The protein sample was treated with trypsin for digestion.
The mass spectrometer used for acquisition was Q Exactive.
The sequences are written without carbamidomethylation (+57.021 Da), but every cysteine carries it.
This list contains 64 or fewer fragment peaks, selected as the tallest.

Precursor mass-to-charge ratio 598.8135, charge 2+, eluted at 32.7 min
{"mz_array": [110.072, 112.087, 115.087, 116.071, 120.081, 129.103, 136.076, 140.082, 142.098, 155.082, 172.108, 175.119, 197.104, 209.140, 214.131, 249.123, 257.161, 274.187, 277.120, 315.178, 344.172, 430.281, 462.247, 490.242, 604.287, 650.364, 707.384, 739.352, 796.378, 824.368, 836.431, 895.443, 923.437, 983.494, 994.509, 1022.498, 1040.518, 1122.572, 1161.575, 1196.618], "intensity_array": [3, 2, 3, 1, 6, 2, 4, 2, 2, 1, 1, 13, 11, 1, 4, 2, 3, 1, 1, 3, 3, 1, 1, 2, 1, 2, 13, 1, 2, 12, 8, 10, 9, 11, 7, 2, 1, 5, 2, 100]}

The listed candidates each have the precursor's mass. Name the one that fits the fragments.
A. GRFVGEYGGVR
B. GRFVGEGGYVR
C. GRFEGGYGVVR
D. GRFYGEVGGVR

Candidate C.

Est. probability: 0.99
Identified fragments: 1196.62 precursor, 707.38 y7, 175.12 y1, 824.37 b8, 983.49 y9, 197.10 b2-NH3, 895.44 a9, 923.44 b9, 836.43 y8, 994.51 a10, 120.08 imm(F), 1122.57 y10-NH3, 136.08 imm(Y), 214.13 b2, 257.16 y2-NH3, 344.17 b3-NH3, 1022.50 b10, 490.24 b4, 650.36 y6, 112.09 imm(R-NH3), 796.38 a8, 249.12 int FE-CO, 604.29 b6, 430.28 y4, 462.25 a4, 277.12 int FE, 274.19 y2